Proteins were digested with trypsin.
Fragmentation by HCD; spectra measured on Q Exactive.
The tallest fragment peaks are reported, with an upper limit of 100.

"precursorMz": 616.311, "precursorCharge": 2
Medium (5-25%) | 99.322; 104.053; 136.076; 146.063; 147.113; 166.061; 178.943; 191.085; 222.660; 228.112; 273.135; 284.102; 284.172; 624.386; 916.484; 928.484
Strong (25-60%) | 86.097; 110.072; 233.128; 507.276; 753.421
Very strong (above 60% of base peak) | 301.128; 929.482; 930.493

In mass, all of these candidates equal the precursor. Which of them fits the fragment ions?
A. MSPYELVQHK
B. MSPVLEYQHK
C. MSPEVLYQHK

A
Matches among the b and y ions: 6 for A, 4 for B and 4 for C.

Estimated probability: 99%
Fragment ions:
147.113 → y1 +K
284.172 → y2 +H
624.386 → y5 +LVQ
753.421 → y6 +E
916.484 → y7 +Y
507.276 → y8++ +P
191.085 → a2
86.097 → Imm-L/I
104.053 → Imm-M
110.072 → Imm-H
136.076 → Imm-Y